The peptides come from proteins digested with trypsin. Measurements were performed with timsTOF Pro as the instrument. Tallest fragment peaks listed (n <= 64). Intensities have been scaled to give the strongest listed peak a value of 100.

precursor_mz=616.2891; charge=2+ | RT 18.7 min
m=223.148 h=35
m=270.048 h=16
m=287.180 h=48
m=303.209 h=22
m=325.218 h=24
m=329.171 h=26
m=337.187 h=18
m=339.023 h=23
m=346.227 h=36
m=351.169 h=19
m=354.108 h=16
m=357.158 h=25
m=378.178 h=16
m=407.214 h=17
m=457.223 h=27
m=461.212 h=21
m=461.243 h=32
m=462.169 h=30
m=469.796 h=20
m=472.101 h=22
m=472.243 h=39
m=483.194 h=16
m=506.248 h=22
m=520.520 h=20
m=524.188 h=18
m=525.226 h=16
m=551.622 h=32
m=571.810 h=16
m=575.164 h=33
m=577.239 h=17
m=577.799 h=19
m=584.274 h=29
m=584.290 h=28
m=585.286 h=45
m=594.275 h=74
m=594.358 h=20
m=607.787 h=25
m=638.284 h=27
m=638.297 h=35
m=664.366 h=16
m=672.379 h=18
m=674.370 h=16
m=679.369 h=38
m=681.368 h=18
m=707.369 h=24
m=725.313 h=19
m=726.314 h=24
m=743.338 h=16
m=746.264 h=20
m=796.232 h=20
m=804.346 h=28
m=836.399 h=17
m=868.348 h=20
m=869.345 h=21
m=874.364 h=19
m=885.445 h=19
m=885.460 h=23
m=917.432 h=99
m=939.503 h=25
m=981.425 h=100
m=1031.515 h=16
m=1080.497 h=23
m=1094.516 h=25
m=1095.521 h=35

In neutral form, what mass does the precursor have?
Multiplying (m/z − 1.00728) by 2 gives a neutral mass of 1230.564 Da.

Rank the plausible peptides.
HILDDIM(ox)C(cam)AK
Est. probability: 99%

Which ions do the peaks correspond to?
[(378.178, "y3 +C(cam)AK"), (638.297, "y5 +IM(ox)"), (868.348, "y7 +DD"), (981.425, "y8 +L"), (1094.516, "y9 +I"), (707.369, "b6"), (461.212, "y4-CH4SO"), (804.346, "y7-CH4SO"), (917.432, "y8-CH4SO"), (461.243, "b4-H2O"), (836.399, "b7-H2O"), (679.369, "a6"), (584.290, "parent-CH4SO(2+)"), (869.345, "y7 isotope")]

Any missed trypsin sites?
It has none.

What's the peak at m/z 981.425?
For m/z 981.425, the assignment is y8: the last 8 residues (LDDIMCAK), charge 1+.

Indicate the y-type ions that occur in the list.
y3, y5, y7, y8 and y9.